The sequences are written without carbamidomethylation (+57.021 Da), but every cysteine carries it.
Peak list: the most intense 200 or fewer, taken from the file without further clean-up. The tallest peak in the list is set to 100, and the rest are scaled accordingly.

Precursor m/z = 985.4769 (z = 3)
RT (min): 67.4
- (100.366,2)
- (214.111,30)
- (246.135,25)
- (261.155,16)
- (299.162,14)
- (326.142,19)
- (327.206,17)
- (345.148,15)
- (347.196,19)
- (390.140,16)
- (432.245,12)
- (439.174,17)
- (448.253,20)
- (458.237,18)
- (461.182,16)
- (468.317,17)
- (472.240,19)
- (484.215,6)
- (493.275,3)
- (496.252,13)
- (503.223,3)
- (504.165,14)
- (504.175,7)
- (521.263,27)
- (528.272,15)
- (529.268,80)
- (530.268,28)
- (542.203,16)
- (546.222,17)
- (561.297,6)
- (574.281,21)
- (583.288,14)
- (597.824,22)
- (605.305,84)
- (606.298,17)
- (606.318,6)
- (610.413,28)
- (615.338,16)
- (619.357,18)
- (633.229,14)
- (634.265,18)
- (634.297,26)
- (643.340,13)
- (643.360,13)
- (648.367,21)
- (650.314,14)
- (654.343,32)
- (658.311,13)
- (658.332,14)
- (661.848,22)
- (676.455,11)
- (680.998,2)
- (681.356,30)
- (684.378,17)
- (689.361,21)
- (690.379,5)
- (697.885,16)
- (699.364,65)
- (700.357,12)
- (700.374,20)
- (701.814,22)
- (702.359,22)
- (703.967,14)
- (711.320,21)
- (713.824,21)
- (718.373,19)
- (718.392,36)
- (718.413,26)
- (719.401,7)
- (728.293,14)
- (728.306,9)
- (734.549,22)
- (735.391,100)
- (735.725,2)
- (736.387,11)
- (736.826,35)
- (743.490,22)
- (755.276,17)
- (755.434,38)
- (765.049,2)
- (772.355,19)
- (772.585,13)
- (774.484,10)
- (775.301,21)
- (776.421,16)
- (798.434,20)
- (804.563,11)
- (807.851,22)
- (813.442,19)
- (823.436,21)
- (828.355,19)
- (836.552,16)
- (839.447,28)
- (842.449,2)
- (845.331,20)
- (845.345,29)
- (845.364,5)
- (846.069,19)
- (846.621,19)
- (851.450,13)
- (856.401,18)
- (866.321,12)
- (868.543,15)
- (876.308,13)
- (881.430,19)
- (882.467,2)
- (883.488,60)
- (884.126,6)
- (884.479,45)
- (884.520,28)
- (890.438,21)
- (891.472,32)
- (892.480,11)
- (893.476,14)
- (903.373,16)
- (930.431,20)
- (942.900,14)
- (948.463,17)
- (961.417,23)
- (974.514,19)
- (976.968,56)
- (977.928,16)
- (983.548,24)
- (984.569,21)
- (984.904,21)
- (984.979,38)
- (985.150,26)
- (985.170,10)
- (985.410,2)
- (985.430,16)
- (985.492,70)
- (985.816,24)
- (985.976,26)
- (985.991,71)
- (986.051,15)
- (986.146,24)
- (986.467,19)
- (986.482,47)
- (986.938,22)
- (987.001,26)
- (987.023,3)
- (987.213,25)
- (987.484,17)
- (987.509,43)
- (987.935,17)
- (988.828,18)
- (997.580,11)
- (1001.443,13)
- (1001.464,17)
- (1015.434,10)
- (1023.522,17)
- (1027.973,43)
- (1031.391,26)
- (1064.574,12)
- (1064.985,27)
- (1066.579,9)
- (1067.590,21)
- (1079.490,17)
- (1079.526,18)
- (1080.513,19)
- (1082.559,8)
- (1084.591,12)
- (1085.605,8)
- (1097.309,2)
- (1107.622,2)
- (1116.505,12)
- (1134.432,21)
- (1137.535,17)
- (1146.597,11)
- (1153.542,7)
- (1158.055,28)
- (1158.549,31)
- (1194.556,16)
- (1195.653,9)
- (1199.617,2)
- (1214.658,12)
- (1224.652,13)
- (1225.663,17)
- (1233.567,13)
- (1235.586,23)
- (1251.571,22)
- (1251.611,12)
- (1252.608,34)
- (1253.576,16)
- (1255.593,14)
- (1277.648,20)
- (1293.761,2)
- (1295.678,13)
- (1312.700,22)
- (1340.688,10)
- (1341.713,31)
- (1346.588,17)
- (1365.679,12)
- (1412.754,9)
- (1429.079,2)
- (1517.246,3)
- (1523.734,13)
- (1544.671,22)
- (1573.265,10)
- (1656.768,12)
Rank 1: LAGEGATVAACDLDGAAAQETVQLLGGPGNK
Certainty: 60%
Alternatives: something else - 40%
Precursor neutral mass: 2953.409 Da
Peak annotations: 261.155 y2, 472.240 y5, 529.268 y6, 755.434 y8, 883.488 y9, 1340.688 y13, 699.364 b8, 1001.464 b11, 1116.505 b12, 1066.579 y11-NH3, 597.824 y12-H2O^2, 661.848 y13-H2O^2, 1255.593 y26-NH3^2, 681.356 b8-H2O, 823.436 b10-H2O, 530.268 y6 isotope, 700.374 b8 isotope
Likely interfering peptide: NVIMFLGDGMGVSTVTATR (2+), giving 458.237 b4, 605.305 b5, 718.392 b6, 735.391 y7, 890.438 b8

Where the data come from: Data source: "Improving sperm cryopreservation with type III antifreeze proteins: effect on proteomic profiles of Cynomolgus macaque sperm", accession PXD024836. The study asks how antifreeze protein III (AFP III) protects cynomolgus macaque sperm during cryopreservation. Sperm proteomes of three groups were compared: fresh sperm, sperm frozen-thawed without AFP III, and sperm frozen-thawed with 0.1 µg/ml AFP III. Proteolysis: trypsin. Data acquired on timsTOF Pro.